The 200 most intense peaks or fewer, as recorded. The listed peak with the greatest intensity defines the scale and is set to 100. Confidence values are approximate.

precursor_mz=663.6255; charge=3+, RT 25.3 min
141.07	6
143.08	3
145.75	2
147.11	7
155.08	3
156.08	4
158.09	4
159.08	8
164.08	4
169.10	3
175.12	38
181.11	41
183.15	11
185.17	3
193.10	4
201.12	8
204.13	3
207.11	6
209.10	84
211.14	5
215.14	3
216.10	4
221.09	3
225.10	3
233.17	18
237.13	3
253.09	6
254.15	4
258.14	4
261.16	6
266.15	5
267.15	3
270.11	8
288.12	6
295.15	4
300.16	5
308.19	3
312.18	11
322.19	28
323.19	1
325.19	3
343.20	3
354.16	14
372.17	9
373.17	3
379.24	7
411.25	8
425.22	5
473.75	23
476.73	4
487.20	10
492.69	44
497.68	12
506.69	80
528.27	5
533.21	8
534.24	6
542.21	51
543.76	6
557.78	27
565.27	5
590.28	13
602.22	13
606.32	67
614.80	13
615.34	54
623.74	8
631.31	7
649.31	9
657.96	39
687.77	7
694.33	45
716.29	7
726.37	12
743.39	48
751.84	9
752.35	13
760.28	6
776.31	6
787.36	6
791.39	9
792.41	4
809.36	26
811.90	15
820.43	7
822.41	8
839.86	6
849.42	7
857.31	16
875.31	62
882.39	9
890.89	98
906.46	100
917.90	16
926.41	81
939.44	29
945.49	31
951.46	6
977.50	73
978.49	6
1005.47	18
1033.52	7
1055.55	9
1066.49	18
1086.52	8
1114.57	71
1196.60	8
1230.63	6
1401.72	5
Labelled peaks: y1+ +R (175.12); y2+ +H (312.18); y3+ +V (411.25); y5+ +GF (615.34); y6+ +Q (743.39); y7+ +Y (906.46); y8+ +A (977.50); y9+ +H (1114.57); y9++ (557.78); y12++ +GTD (694.33); y13++ +D (751.84); y14++ +D (809.36); y15++ +Y (890.89); y16++ +A (926.41); b2+ +HA (209.10); b3+ +Y (372.17); b4+ +D (487.20); b5+ +D (602.22); b7+ +GT (760.28); b8+ +D (875.31); b9++ +H (506.69); b10++ +A (542.21); b11++ +Y (623.74); b12++ +Q (687.77); b13++ +G (716.29); y1-NH3+ (158.09); y2-NH3+ (295.15); y6-NH3+ (726.37); y15-NH3++ (882.39); y16-NH3++ (917.90); b3-H2O+ (354.16); b8-H2O+ (857.31); b9-H2O++ (497.68); b10-H2O++ (533.21); a2+ (181.11); precursor-NH3+++ (657.96); int. DH-CO (225.10); int. VH (237.13); int. DH (253.09); y8+ M+1 (978.49)
Rank 1: HAYDDGTDHAYQGFVHR (secure)
Molecular formula: C87H117N27O28; Theoretical neutral mass: 1987.8561 Da; Error: -0.7 ppm; Order taken from the database: G6-T7

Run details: This one is from Arabidopsis thaliana. Experimental condition: strain: PSB-D; material: cell suspension culture. The proteins underwent trypsin digestion. Instrument: Q Exactive.